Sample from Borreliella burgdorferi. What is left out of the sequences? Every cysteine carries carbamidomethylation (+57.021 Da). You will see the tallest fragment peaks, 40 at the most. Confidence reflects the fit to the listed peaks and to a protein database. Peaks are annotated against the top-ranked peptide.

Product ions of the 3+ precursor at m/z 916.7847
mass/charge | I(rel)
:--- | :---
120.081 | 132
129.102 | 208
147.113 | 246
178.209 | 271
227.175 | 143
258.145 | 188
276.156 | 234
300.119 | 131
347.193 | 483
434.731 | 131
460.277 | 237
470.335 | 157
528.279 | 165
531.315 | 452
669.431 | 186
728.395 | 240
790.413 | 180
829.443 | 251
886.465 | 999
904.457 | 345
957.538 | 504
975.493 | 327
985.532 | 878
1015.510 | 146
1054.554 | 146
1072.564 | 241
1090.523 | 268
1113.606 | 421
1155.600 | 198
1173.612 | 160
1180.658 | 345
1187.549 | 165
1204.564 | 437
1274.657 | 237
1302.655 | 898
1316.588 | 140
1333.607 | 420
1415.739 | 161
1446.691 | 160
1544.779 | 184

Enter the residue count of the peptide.
Residues: 25.

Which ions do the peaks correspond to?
[(147.113, "y1"), (276.156, "y2"), (347.193, "y3"), (460.277, "y4"), (531.315, "y5"), (790.413, "y7"), (904.457, "y8"), (975.493, "y9"), (1090.523, "y10"), (1204.564, "y11"), (1333.607, "y12"), (1446.691, "y13"), (528.279, "b4"), (728.395, "b6"), (829.443, "b7"), (886.465, "b8"), (985.532, "b9"), (1072.564, "b10"), (1173.612, "b11"), (1302.655, "b12"), (1415.739, "b13"), (1544.779, "b14"), (129.102, "y1-18"), (258.145, "y2-18"), (1316.588, "y12-17"), (434.731, "b8-18^2"), (1054.554, "b10-18"), (1155.600, "b11-18"), (957.538, "a9"), (1274.657, "a12")]

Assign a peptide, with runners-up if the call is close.
ERLESLTGVSTEIENDANCVALAEK [99%]

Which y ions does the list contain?
y1, y2, y3, y4, y5, y7, y8, y9, y10, y11, y12 and y13.

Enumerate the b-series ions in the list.
b4, b6, b7, b8, b9, b10, b11, b12, b13 and b14.

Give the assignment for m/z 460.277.
The signal at m/z 460.277 corresponds to y4, namely the last 4 residues (LAEK), charge 1+.